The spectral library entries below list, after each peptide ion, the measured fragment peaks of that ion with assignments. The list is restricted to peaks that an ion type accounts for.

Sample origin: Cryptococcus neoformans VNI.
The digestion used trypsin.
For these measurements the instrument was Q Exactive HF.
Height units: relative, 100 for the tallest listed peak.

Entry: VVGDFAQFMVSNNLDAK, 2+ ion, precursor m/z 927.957
m/z 72.08: 42 <V immonium>
m/z 86.10: 13 <L/I immonium>
m/z 120.08: 13 <F immonium>
m/z 129.10: 18 <y1-H2O>
m/z 147.11: 29 <y1>
m/z 171.15: 100 <a2>
m/z 199.14: 76 <b2>
m/z 218.15: 38 <y2>
m/z 219.11: 8 <internal FA>
m/z 256.17: 13 <b3>
m/z 263.10: 7 <internal DF>
m/z 272.12: 14 <internal VGD>
m/z 320.12: 15 <internal GDF>
m/z 333.18: 45 <y3>
m/z 347.17: 13 <internal FAQ>
m/z 371.19: 40 <b4>
m/z 391.16: 20 <internal GDFA>
m/z 419.19: 26 <internal VGDF>
m/z 446.26: 12 <y4>
m/z 490.27: 25 <a5>
m/z 518.26: 21 <b5>
m/z 560.30: 12 <y5>
m/z 589.30: 26 <b6>
m/z 674.34: 14 <y6>
m/z 700.33: 7 <b7-NH3>
m/z 717.35: 20 <b7>
m/z 761.38: 60 <y7>
m/z 860.44: 17 <y8>
m/z 864.42: 7 <b8>
m/z 991.48: 9 <y9>
Posterior probability: 99%

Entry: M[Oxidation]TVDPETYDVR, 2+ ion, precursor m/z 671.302
m/z 70.07: 6 <P immonium>
m/z 72.08: 25 <V immonium>
m/z 104.05: 8 <M immonium>
m/z 175.12: 16 <y1>
m/z 185.09: 10 <b2-CH4SO>
m/z 221.09: 28 <a2>
m/z 231.08: 11 <b2-H2O>
m/z 249.09: 100 <b2>
m/z 274.19: 54 <y2>
m/z 320.16: 7 <a3>
m/z 330.15: 20 <b3-H2O>
m/z 348.16: 52 <b3>
m/z 389.21: 7 <y3>
m/z 399.19: 14 <b4-CH4SO>
m/z 440.21: 9 <y7^2+>
m/z 445.17: 22 <b4-H2O>
m/z 463.18: 54 <b4>
m/z 552.28: 7 <y4>
m/z 639.30: 5 <p-CH4SO^2+>
m/z 653.32: 8 <y5>
m/z 662.30: 12 <p-H2O^2+>
m/z 879.42: 25 <y7>
m/z 994.45: 7 <y8>
Posterior probability: 99%

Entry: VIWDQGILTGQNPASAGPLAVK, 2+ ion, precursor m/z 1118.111
m/z 147.11: 23 <y1>
m/z 159.09: 30 <W immonium>
m/z 185.16: 29 <a2>
m/z 213.16: 33 <b2>
m/z 246.18: 64 <y2>
m/z 302.11: 10 <internal WD>
m/z 317.22: 56 <y3>
m/z 399.24: 14 <b3>
m/z 415.20: 9 <internal IWD>
m/z 430.17: 27 <internal WDQ>
m/z 527.35: 32 <y5>
m/z 584.38: 100 <y6>
m/z 642.32: 13 <b5>
m/z 655.41: 25 <y7>
m/z 699.34: 23 <b6>
m/z 742.45: 21 <y8>
m/z 812.43: 24 <b7>
m/z 910.54: 15 <y10>
Posterior probability: 99%

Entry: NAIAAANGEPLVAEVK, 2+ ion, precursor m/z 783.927
m/z 70.07: 22 <P immonium>
m/z 72.08: 11 <V immonium>
m/z 86.10: 70 <L/I immonium>
m/z 129.10: 14 <y1-H2O>
m/z 147.11: 17 <y1>
m/z 158.09: 14 <a2>
m/z 186.09: 56 <b2>
m/z 246.18: 9 <y2>
m/z 256.17: 7 <internal AIA>
m/z 271.18: 11 <a3>
m/z 299.17: 100 <b3>
m/z 328.16: 25 <internal AAAN>
m/z 370.21: 40 <b4>
m/z 375.22: 9 <y3>
m/z 413.25: 7 <a5>
m/z 424.22: 13 <b5-NH3>
m/z 441.24: 21 <b5>
m/z 446.26: 21 <y4>
m/z 495.26: 9 <b6-NH3>
m/z 512.28: 12 <b6>
m/z 755.46: 13 <y7>
Posterior probability: 99%